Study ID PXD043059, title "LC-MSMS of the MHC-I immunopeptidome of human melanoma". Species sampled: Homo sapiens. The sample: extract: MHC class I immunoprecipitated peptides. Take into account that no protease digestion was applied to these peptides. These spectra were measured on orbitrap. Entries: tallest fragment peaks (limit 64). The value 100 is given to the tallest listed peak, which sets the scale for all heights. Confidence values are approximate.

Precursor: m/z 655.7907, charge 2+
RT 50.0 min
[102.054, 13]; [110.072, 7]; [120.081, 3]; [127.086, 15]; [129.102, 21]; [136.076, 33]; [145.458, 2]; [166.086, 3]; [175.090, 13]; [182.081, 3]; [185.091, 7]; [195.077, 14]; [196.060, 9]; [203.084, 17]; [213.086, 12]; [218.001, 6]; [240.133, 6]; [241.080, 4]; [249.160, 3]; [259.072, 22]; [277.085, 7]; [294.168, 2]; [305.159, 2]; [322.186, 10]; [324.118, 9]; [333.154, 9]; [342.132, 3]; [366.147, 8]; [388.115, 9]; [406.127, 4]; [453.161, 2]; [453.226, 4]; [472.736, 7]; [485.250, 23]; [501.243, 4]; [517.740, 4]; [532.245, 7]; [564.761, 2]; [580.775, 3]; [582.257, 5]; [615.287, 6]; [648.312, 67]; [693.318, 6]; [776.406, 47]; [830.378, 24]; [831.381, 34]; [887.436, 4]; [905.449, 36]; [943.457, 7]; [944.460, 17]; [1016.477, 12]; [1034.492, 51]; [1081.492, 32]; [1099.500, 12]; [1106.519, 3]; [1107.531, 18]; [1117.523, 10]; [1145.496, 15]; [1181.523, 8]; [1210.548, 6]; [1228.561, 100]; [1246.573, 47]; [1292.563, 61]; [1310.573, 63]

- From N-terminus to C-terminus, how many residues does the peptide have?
  A total of 9 residues.

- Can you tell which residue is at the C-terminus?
  Residue: phenylalanine (F).

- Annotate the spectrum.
  648.312 = y4+ | 1310.573 = precursor+ | 1034.492 = y7+ | 776.406 = y5+ | 905.449 = y6+ | 136.076 = immonium Y | 1081.492 = b8-CH4SO+ | 485.250 = y3+ | 259.072 = b2-H2O+ | 1145.496 = b8+ | 102.054 = a1+ | 213.086 = b2-CH4SO+ | 1016.477 = y7-H2O+ | 322.186 = y2+ | 1117.523 = y8-CH4SO+ | 388.115 = b3-H2O+ | 1181.523 = y8+ | 277.085 = b2+ | 582.257 = y8-H2O++ | 887.436 = y6-H2O+ | 406.127 = b3+ | 453.226 = y6++ | 120.081 = immonium F | 166.086 = y1+ | 305.159 = y2-NH3+

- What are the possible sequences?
  EM(+15.99)EEKYYRF 0.99
Likely interfering peptide: AMYLHRPEEY/2 at m/z 654.81, with 182.081 = y1+ | 203.084 = b2+ | 366.147 = b3+ | 693.318 = y5+ | 830.378 = y6+ | 943.457 = y7+ | 1106.519 = y8+